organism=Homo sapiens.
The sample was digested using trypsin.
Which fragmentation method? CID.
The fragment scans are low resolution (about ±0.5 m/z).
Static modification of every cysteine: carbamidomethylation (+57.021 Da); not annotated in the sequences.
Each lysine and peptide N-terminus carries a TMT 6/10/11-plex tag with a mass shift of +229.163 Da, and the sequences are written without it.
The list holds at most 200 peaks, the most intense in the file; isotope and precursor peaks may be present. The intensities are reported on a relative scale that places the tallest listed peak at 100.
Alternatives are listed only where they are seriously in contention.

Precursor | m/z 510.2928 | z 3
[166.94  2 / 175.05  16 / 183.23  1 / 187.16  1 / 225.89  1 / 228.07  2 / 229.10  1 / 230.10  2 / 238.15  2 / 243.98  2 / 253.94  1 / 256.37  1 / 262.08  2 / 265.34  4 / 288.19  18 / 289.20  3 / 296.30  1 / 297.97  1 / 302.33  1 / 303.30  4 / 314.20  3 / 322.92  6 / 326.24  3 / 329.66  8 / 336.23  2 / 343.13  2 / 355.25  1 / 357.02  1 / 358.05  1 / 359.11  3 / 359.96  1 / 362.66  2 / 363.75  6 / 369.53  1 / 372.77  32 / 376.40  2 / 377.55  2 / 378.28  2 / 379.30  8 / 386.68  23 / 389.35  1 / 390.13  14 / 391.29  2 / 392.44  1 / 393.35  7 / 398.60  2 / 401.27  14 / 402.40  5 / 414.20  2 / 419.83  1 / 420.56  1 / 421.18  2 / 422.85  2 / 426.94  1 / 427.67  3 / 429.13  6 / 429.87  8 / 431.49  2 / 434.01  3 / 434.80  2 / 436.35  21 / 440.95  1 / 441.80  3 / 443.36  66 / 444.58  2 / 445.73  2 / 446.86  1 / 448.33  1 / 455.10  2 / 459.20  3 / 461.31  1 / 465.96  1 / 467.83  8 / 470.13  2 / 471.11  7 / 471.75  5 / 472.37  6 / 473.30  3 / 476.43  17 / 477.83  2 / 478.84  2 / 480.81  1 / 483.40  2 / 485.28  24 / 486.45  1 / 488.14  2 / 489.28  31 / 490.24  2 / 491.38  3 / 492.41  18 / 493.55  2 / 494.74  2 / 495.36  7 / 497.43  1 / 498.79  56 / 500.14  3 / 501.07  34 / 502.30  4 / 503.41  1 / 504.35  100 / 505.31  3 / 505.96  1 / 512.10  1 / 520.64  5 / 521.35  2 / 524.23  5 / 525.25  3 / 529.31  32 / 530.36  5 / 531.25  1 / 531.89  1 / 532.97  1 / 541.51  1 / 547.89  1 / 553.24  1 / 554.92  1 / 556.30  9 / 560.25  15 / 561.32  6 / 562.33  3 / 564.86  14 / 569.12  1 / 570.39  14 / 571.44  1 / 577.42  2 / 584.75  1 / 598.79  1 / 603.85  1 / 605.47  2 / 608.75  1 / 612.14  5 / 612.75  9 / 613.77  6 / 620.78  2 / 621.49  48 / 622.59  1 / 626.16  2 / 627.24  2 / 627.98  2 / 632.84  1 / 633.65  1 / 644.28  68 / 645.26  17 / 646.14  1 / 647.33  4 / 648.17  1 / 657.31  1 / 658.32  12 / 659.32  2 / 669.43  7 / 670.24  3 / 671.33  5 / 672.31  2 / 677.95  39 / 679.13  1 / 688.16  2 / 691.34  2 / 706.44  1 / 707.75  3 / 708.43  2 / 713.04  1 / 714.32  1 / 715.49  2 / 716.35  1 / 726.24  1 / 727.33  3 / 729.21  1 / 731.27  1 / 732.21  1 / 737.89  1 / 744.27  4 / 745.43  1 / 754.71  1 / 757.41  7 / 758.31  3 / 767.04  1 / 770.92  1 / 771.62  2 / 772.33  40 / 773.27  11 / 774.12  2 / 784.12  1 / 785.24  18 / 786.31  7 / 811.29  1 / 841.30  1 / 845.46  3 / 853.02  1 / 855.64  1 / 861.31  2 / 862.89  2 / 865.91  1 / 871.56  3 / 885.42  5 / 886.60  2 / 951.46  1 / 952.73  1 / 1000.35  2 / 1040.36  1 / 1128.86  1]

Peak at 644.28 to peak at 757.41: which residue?
The spacing of 113.13 matches leucine or isoleucine (L/I), whose residue mass is 113.08.

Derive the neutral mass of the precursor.
The neutral mass is 1527.857 Da, from (m/z − 1.00728) × 3.

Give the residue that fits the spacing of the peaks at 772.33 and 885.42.
Here the gap is 113.09, a match for leucine or isoleucine (L/I) with its residue mass of 113.08.

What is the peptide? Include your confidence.
ELGENLDQILR
Estimated probability: 99%

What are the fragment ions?
175.05 is y(1) | 288.19 is y(2) | 401.27 is y(3) | 644.28 is y(5) | 757.41 is y(6) | 379.30 is y(6)^2 | 871.56 is y(7) | 436.35 is y(7)^2 | 359.11 is b(1) | 472.37 is b(2) | 658.32 is b(4) | 772.33 is b(5) | 386.68 is b(5)^2 | 885.42 is b(6) | 443.36 is b(6)^2 | 564.86 is b(8)^2 | 621.49 is b(9)^2 | 677.95 is b(10)^2 | 501.07 is y(8)^2 or b(7)^2 | 529.31 is y(4) or b(3) | 612.75 is b(9)-H2O^2 or b(9)-NH3^2 | 504.35 is precursor-H2O^3 | 402.40 is y(3) 13C | 473.30 is b(2) 13C | 645.26 is y(5) 13C | 659.32 is b(4) 13C | 758.31 is y(6) 13C | 773.27 is b(5) 13C | 886.60 is b(6) 13C

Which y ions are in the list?
y1, y2, y3, y5, y6 and y7.

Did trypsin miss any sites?
Zero.

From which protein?
Importin-9 (IPO9, Q96P70), residues 777 to 787.

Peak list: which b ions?
b1, b2, b4, b5, b6, b8, b9 and b10.